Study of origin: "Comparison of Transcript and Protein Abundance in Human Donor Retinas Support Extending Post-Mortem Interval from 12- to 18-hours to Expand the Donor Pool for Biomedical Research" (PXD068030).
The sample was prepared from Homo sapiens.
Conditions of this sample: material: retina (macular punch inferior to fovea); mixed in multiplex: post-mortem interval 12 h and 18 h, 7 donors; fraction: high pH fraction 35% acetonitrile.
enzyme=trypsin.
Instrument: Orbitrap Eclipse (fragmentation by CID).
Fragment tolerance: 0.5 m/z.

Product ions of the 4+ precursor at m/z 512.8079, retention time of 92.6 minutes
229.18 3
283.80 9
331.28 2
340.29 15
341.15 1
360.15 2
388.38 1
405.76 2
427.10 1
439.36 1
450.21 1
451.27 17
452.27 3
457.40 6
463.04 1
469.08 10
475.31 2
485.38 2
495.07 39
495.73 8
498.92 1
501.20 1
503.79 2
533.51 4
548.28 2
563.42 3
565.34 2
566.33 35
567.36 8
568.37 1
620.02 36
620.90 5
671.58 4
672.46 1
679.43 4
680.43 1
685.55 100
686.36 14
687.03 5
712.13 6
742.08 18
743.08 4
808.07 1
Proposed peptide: [+304.2071]-LDLVHTAALMLDK[+304.2071]
Estimated confidence: 99%
Molecular formula: C80[13C]14H160N18[15N]4O25S; Theoretical neutral mass: 2047.1997 Da; Matched intensity: 65%; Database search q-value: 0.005; Protein match: U5 small nuclear ribonucleoprotein 200 kDa helicase (SNRNP200, O75643); Taxon: Homo sapiens; Observed mass: 2047.202 Da
Annotated peaks: 283.80 (y2++), 340.29 (y3++), 405.76 (y4++), 451.27 (y1), 452.27 (y1 iso1), 563.42 (b8++), 566.33 (y2), 567.36 (y2 iso1), 620.02 (b9++), 679.43 (y3), 680.43 (y3 iso1), 685.55 (b10++), 742.08 (b11++)